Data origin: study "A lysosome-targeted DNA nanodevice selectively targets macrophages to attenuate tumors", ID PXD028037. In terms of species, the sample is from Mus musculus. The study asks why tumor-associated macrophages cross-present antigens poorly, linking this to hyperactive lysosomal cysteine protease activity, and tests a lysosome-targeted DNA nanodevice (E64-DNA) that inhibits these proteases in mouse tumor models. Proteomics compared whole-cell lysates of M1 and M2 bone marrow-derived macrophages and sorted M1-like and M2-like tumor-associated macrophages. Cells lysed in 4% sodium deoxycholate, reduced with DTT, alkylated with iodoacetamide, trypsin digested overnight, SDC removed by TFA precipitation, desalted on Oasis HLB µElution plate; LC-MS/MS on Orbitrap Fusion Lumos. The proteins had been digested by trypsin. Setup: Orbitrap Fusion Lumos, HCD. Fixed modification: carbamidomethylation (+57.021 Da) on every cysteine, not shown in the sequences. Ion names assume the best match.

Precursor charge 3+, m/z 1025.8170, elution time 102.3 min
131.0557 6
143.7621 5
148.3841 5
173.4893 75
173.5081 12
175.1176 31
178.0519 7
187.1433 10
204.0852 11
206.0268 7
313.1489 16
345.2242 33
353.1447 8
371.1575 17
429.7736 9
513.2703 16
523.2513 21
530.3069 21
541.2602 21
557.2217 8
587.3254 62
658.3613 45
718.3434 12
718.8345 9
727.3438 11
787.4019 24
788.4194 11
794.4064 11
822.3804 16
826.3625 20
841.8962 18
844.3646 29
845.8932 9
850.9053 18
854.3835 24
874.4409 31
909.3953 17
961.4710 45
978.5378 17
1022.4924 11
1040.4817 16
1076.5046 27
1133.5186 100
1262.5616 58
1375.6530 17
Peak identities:
ion	m/z
y1 +R	175.1176
y3 +GI	345.2242
y5 +GQ	530.3069
y6 +G	587.3254
y7 +A	658.3613
y8 +E	787.4019
y9 +S	874.4409
y10 +S	961.4710
y11 +D	1076.5046
y12 +G	1133.5186
y13 +E	1262.5616
y14 +L	1375.6530
b4	371.1575
b6 +GI	541.2602
b9 +SSE	844.3646
b11 +PV	1040.4817
y5-17	513.2703
b4-18	353.1447
b6-18	523.2513
b9-18	826.3625
b11-18	1022.4924
Match: GPSEGISSEPVSAATTQTLEGDSSEAGGQGIR
How sure: firm
Chemical formula: C124H203N37O54
Precursor error: +0.5 ppm
Intensity explained: 65%
Bonds covered: 16 of 31
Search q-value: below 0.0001
From protein: G-protein coupled receptor 84 (Gpr84, Q8CIM5)
Order not shown by the fragments: G1-E4, G5-I6, S7-E9, P10-V11, S12-T18, G28-Q29, G30-I31